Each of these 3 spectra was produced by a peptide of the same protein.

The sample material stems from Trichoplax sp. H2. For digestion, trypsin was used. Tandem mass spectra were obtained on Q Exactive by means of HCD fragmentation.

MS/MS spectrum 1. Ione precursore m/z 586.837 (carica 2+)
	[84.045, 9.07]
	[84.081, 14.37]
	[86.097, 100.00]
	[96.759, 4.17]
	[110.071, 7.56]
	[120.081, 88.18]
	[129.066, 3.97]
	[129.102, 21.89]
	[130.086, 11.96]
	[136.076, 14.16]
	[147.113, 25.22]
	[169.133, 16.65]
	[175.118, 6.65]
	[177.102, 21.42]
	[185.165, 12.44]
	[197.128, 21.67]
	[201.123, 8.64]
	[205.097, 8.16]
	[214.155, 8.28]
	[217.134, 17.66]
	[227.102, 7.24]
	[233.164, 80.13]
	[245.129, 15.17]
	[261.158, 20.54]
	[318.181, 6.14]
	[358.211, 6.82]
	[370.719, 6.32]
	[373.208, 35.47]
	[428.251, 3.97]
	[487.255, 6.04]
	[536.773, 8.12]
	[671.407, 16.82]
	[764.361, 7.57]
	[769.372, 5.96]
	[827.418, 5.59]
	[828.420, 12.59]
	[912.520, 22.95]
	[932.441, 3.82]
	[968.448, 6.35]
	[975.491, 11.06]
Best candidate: FIGPSPSIINK, 0.99
Peak assignments: immonium K-NH3 84.081, immonium L/I 86.097, immonium F 120.081, y1-H2O+ 129.102, y1-NH3+ 130.086, y1+ 147.113, int(SI) 201.123, a2+ 233.164, b2+ 261.158, b3+ 318.181, y7-H2O++ 370.719, y8++ 428.251, y6+ 671.407, b9+ 912.520

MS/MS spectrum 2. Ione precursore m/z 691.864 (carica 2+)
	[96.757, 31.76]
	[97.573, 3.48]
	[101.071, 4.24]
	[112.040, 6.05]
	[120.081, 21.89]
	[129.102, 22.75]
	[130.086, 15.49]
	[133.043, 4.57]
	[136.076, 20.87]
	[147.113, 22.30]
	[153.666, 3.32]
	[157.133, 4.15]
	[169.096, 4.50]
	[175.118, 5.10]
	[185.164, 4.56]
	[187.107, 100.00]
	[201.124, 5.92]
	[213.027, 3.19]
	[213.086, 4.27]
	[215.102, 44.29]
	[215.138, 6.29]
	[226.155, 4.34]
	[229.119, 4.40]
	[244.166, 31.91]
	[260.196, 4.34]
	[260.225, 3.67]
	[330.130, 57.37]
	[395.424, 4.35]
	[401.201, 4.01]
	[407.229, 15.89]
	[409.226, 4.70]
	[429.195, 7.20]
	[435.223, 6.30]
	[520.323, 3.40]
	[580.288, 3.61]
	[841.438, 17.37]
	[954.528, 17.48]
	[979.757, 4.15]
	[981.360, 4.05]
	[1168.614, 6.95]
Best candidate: DVDVLSYALYPK, 0.99
Peak assignments: y1-H2O+ 129.102, y1-NH3+ 130.086, immonium Y 136.076, y1+ 147.113, a2+ 187.107, int(LS) 201.124, b2+ 215.102, y2-H2O+ 226.155, y2+ 244.166, b3+ 330.130, a4+ 401.201, y3+ 407.229, b4+ 429.195, int(LSYA) 435.223, y7+ 841.438, y8+ 954.528, y10+ 1168.614

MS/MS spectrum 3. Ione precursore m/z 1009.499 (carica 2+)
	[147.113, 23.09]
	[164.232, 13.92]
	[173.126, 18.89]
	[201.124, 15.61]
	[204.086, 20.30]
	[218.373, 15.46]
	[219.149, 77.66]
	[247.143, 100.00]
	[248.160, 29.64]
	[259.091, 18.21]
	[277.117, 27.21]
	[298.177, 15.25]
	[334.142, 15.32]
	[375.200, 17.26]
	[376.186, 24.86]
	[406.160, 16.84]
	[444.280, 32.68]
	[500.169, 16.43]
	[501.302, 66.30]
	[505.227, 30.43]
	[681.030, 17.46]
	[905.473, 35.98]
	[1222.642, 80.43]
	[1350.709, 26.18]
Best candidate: VFEEYQGFIEQFGPVTK, 0.99
Peak assignments: y1+ 147.113, int(VT-CO) 173.126, int(VT) 201.124, a2+ 219.149, b2+ 247.143, y2+ 248.160, int(EE) 259.091, int(FE) 277.117, int(PVT) 298.177, b3+ 376.186, int(FEE) 406.160, y4+ 444.280, y5+ 501.302, b4+ 505.227, y8+ 905.473, y11+ 1222.642, y12+ 1350.709

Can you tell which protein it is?
Pyruvate carboxylase (TRIADDRAFT_30016, B3S6F2, Trichoplax adhaerens).

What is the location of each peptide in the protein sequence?
FIGPSPSIINK (142-152), DVDVLSYALYPK (1011-1022), VFEEYQGFIEQFGPVTK (1023-1039).

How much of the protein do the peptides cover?
Out of 1188 residues, 40; that is 3%.